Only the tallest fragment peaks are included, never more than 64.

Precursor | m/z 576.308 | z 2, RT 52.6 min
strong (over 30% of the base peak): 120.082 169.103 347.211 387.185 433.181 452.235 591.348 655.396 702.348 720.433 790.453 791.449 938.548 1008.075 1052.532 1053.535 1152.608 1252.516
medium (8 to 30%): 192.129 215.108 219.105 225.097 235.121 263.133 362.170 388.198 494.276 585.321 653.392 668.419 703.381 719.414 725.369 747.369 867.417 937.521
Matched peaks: 591.348 y_5; 719.414 y_6 +Q; 790.453 y_7 +A; 937.521 y_8 +F; 1052.532 y_9 +D; 362.170 b_3 +VDF; 120.082 immonium F
Possible sequences:
* VDFAQPFSLK	almost certain, 99%
Modified residues: none; Molecular formula: C55H82N12O15; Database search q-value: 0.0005; From protein: Glycerol-3-phosphate acyltransferase 1, mitochondrial (Gpam, Q61586); Position in protein: 398-407; Taxon: Mus musculus; Neutral mass: 1150.601 Da

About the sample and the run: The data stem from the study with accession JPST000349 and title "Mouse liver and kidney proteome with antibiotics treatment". The sample is from Mus musculus. Enzyme: trypsin. For these measurements the instrument was TripleTOF 5600.